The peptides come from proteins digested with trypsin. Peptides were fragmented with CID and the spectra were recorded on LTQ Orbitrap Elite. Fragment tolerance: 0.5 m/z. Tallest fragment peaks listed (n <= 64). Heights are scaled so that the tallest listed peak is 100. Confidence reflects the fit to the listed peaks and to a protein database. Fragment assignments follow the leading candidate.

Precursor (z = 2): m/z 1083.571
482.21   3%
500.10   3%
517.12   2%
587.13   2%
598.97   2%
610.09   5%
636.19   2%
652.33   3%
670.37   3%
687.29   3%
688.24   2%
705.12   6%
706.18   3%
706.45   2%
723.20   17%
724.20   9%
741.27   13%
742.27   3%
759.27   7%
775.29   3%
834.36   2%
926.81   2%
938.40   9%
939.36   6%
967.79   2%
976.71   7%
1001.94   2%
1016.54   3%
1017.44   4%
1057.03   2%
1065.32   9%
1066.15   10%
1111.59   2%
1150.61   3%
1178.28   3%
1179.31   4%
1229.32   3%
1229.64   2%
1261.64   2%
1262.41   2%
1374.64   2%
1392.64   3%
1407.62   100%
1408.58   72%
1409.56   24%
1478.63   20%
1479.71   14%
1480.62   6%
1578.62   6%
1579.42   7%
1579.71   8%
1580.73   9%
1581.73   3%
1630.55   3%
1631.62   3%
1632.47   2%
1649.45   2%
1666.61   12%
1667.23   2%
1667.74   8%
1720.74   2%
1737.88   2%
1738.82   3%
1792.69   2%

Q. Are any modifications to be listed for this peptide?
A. Yes, record carbamidomethylation on C10.

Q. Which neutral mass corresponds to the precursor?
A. Result 2165.127 Da; calc: (m/z − 1.00728) × 2.

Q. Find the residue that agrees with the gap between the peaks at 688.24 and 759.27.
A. Measured gap 71.03 versus residue mass 71.04: a match to alanine (A).

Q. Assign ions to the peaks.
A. 517.12 y5, 775.29 y7, 938.40 y8, 1150.61 y10, 1407.62 y12, 1478.63 y13, 1579.71 y14, 1666.61 y15, 1737.88 y16, 587.13 b6, 688.24 b7, 759.27 b8, 1016.54 b10, 1720.74 y16-NH3, 482.21 b5-H2O, 670.37 b7-H2O, 741.27 b8-H2O, 1111.59 b11-H2O, 1631.62 b15-H2O, 939.36 y8+i, 1408.58 y12+i, 1479.71 y13+i, 1580.73 y14+i, 1632.47 b15-H2O+i

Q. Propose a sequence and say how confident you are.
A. TLTLASTAPC(cam)LVYEEGSLIK
Match confidence: secure, 99%